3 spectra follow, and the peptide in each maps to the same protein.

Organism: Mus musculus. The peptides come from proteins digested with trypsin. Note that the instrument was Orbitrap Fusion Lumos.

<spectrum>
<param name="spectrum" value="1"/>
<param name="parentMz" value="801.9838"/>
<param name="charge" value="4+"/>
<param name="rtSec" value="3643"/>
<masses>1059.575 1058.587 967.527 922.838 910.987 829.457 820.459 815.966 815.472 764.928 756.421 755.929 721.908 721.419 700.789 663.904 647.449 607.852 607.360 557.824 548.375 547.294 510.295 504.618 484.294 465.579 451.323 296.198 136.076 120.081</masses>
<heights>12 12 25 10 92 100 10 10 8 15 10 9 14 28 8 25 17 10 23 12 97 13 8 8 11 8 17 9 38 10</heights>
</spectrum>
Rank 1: [+304.2071]-K[+304.2071]DDFVLDSEYLVTLLVVVPK[+304.2071]
Posterior probability: 99%
Ion assignments: imm(F) = 120.08, imm(Y) = 136.08, int. VVP = 296.20, y1 = 451.32, b3(2+) = 484.29, y2 = 548.38, b4(2+) = 557.82, b5(2+) = 607.36, y3 = 647.45, b6(2+) = 663.90, b7(2+) = 721.42, b8-H2O(2+) = 755.93, b8-NH3(2+) = 756.42, b8(2+) = 764.93, b9-H2O(2+) = 820.46, b9(2+) = 829.46, b10(2+) = 910.99, b11(2+) = 967.53, b13-H2O(2+) = 1058.59

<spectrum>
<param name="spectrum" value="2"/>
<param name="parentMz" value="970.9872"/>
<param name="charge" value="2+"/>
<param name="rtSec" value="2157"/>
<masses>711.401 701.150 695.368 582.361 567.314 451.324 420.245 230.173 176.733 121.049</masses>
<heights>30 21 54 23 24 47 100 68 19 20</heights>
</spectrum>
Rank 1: [+304.2071]-DFQYNEEEMK[+304.2071]
Posterior probability: 99%
Ion assignments: b1 = 420.25, y1 = 451.32, b2 = 567.31, y2 = 582.36, b3 = 695.37, y3 = 711.40

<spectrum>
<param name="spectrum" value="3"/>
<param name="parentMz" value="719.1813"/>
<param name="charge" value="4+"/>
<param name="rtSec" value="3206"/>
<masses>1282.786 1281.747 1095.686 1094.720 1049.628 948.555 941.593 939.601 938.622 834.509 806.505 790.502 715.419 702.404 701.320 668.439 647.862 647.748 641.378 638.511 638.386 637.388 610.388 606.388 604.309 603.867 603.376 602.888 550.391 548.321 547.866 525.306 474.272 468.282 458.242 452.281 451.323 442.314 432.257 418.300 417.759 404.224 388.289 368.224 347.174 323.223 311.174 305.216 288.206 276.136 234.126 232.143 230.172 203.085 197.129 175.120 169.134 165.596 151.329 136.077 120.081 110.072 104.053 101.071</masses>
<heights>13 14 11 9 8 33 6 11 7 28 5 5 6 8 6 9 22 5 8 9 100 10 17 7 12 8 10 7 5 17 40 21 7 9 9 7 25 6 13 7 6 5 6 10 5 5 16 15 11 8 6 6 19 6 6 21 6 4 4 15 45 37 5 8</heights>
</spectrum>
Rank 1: [+304.2071]-YGLPVNFQAMLLQPNK[+304.2071]K[+304.2071]
Posterior probability: 99%
Ion assignments: imm(Q) = 101.07, imm(M) = 104.05, imm(F) = 120.08, imm(Y) = 136.08, int. PV-CO = 169.13, int. PV = 197.13, int. AM = 203.09, int. FQ = 276.14, tag ion = 305.22, int. PVN = 311.17, int. FQA = 347.17, y2(2+) = 442.31, y1 = 451.32, int. PVNF = 458.24, b1 = 468.28, b2 = 525.31, y4(2+) = 547.87, y5-NH3(2+) = 603.38, a3 = 610.39, b3 = 638.39, y6(2+) = 668.44, y8(2+) = 790.50, b5 = 834.51, b6 = 948.56, y4 = 1094.72

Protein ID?
V-type proton ATPase subunit C 1 (Atp6v1c1, Q9Z1G3).

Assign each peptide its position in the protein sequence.
KDDFVLDSEYLVTLLVVVPK (172-191), DFQYNEEEMK (250-259), YGLPVNFQAMLLQPNKK (310-326).

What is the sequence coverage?
47 of 382 residues covered (12%).